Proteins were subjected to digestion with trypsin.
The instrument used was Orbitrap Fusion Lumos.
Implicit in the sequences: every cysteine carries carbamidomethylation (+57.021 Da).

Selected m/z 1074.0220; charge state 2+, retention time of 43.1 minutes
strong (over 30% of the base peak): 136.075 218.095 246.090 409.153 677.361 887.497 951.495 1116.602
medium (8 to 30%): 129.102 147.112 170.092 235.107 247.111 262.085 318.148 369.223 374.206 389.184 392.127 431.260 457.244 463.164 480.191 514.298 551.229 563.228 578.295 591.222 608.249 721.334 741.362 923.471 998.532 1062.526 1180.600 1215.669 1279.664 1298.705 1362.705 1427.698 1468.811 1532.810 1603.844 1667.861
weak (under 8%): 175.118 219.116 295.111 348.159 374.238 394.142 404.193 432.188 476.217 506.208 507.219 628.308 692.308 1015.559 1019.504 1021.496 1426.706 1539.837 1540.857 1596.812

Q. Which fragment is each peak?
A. y9-CH4SO 887.50; b3 409.15; y9 951.50; b2 246.09; y7-CH4SO 677.36; a2 218.10; Y immonium 136.08; y11-CH4SO 1116.60; y11 1180.60; y7 741.36; y13-CH4SO 1362.71; y5 431.26; y6 578.30; b4 480.19; y6-CH4SO 514.30; y12-CH4SO 1215.67; y15-CH4SO 1532.81; b6 608.25; b6-NH3 591.22; int GIM[Oxidation] 318.15; y12 1279.66; int AGIM[Oxidation] 389.18; y1-H2O 129.10; int M[Oxidation]GG 262.09; int PIY 374.21; y16-CH4SO 1603.84; y10-NH3 1062.53; int YA 235.11; b4-NH3 463.16; y1 147.11; int M[Oxidation]V 247.11; b3-NH3 392.13; b7 721.33; b5 551.23; y13 isotope 1427.70; y16 1667.86; y13 1426.71; int M[Oxidation]V-CO 219.12; int M[Oxidation]VTQ 476.22; int M[Oxidation]VT 348.16; y15 1596.81; y4 374.24; int MY 295.11; y10-CH4SO 1015.56

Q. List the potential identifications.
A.
- NMYAAGIM[Oxidation]VTQPIYM[Oxidation]GGGIK (high)

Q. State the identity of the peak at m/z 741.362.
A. The signal at m/z 741.362 corresponds to y7, namely the last 7 residues (YMGGGIK), charge 1+.